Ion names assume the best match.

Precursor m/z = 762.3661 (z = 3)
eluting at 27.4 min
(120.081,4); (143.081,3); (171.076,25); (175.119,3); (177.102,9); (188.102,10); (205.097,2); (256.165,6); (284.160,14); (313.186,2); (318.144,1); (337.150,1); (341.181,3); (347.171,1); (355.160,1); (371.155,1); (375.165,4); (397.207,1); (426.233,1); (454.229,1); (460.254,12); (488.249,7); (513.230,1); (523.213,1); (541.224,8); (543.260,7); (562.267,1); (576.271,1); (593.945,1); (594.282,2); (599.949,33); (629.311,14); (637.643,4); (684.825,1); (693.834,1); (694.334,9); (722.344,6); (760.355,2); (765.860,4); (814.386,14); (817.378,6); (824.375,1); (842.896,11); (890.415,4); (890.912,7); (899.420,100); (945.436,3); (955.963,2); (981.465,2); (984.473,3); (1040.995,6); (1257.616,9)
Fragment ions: no ion series assigned
ID: no peptide assigned
Observed mass: 2284.076 Da

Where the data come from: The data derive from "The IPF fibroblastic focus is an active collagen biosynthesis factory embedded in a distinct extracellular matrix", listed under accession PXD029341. Sample species: Homo sapiens. Experimental condition: material: lung tissue, laser capture microdissected; clinical group: idiopathic pulmonary fibrosis. Enzyme used for proteolysis: trypsin. The fragmentation method was HCD, and the measurements were made on Q Exactive HF.